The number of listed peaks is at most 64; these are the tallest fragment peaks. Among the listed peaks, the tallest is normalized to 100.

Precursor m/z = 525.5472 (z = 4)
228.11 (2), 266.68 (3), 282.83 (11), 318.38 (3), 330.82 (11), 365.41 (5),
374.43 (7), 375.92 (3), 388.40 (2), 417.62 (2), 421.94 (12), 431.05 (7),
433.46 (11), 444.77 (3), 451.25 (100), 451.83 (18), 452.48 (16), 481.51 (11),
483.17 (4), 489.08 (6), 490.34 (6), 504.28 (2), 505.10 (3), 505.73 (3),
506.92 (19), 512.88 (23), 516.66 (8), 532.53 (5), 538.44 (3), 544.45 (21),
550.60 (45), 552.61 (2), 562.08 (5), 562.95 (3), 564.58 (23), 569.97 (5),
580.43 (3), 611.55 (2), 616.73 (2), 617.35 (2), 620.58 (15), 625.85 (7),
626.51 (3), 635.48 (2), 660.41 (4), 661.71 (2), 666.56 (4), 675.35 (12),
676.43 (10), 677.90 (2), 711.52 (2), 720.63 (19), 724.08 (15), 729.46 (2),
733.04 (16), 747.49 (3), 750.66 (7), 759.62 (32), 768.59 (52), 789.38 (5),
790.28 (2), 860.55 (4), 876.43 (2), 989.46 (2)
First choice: [TMTpro]-QVQSLTC[Carbamidomethyl]EVDALK[TMTpro] [99%]
Formula: C78[13C]14H157N19[15N]4O29S
Error: +0.4 ppm
Explained intensity: 54%
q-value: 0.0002
Taxon: Mus musculus
Measured neutral mass: 2098.160 Da
Order taken from the database: C7-V9
Fragment ions:
y1	451.25
y2	564.58
y2(2+)	282.83
y3	635.48
y4	750.66
y7(2+)	569.97
y8(2+)	620.58
y10(2+)	720.63
b1	433.46
b2	532.53
b3	660.41
b3(2+)	330.82
b4	747.49
b5	860.55
b9(2+)	675.35
b10(2+)	733.04
b11(2+)	768.59
b10-H2O(2+)	724.08
b11-H2O(2+)	759.62

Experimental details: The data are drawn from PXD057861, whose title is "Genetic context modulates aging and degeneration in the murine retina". The biological material was derived from Mus musculus. Sample details: material: retina; mixed conditions: nine mouse strains at 4, 12 and 18 months, both sexes, plus pooled carrier channel. The proteins were cleaved with trypsin. The peptide ions were fragmented by CID; the mass spectrometer was Orbitrap Eclipse. Fragments were measured at unit resolution, so match them within 0.5 m/z.